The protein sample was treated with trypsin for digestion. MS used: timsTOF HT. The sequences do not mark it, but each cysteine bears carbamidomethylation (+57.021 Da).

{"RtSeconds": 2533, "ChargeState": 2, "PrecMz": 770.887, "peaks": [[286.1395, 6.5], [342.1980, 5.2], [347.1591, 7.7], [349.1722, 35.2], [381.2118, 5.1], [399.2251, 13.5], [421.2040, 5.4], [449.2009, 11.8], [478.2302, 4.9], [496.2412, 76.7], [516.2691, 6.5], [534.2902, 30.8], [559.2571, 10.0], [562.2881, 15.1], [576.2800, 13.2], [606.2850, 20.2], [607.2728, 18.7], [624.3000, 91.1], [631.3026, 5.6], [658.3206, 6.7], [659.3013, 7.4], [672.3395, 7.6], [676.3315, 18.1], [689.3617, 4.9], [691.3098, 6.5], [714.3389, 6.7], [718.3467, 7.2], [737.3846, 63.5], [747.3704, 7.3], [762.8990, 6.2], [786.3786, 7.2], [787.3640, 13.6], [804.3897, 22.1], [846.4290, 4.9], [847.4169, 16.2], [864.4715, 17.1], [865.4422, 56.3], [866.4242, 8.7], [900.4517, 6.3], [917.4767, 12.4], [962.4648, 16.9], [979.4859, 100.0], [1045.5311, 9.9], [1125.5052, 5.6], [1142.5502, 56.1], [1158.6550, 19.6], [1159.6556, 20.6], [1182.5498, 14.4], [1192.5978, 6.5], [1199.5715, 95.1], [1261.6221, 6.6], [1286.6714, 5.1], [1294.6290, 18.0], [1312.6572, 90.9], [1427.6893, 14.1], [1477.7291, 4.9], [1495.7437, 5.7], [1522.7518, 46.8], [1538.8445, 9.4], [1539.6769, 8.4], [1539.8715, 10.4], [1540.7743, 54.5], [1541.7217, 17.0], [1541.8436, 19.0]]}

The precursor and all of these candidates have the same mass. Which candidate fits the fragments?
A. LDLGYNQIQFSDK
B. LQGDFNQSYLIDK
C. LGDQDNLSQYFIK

A, namely LDLGYNQIQFSDK.

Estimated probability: 99%
Ion assignments:
286.1395,int(DLG)
349.1722,y3
381.2118,b4-H2O
399.2251,b4
449.2009,int(DLGY)
478.2302,y4-H2O
496.2412,y4
534.2902,a5
562.2881,b5
606.2850,y5-H2O
607.2728,y5-NH3
624.3000,y5
658.3206,b6-H2O
659.3013,b6-NH3
676.3315,b6
714.3389,y12++
737.3846,y6
786.3786,b7-H2O
787.3640,b7-NH3
804.3897,b7
865.4422,y7
900.4517,b8-NH3
917.4767,b8
962.4648,y8-NH3
979.4859,y8
1045.5311,b9
1142.5502,y9
1182.5498,y10-NH3
1192.5978,b10
1199.5715,y10
1261.6221,b11-H2O
1312.6572,y11
1427.6893,y12
1540.7743,p